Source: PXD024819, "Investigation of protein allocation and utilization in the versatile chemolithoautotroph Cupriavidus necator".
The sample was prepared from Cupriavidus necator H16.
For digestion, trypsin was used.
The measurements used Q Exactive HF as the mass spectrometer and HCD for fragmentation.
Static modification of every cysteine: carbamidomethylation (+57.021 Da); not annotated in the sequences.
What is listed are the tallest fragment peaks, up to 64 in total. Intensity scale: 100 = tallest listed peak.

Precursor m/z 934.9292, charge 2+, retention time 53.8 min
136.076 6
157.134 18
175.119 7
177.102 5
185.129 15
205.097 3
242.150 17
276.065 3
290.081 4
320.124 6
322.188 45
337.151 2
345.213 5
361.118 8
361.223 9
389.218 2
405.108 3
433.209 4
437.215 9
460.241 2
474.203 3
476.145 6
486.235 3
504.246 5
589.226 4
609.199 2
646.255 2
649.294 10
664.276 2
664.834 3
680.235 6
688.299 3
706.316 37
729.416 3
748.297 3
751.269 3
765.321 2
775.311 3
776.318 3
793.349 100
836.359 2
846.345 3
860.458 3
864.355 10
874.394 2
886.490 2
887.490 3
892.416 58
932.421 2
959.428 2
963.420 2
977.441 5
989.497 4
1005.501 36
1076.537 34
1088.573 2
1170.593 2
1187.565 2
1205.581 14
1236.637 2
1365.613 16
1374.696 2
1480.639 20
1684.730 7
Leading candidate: ALGFDCEALVSGPDDFR
Estimated confidence: 99%
Other possibilities: none in contention
Formula: C81H121N21O28S
Calculated monoisotopic mass: 1867.8411 Da
Matched intensity: 89%
Backbone bonds with an ion: 14 of 16
Species: Cupriavidus necator
Order not fixed by the main ion series: A1-L2, P13-D14
Assigned peaks: {"157.134": "a2", "175.119": "y1", "177.102": "internal GF-CO", "185.129": "b2", "205.097": "internal GF", "242.150": "b3", "276.065": "internal DC", "290.081": "internal CE", "320.124": "internal GFD", "322.188": "y2", "361.118": "internal CEA", "361.223": "a4", "389.218": "b4", "405.108": "internal DCE", "433.209": "internal LGFD", "437.215": "y3", "474.203": "internal CEAL", "476.145": "internal DCEA", "486.235": "b5-H2O", "504.246": "b5", "649.294": "y5", "664.276": "b6", "688.299": "y6-H2O", "706.316": "y6", "775.311": "b7-H2O", "776.318": "y7-NH3", "793.349": "y7", "836.359": "a8", "846.345": "b8-H2O", "864.355": "b8", "892.416": "y8", "959.428": "b9-H2O", "977.441": "b9", "1005.501": "y9", "1076.537": "y10", "1187.565": "y11-H2O", "1205.581": "y11", "1365.613": "y12", "1480.639": "y13", "1684.730": "y15"}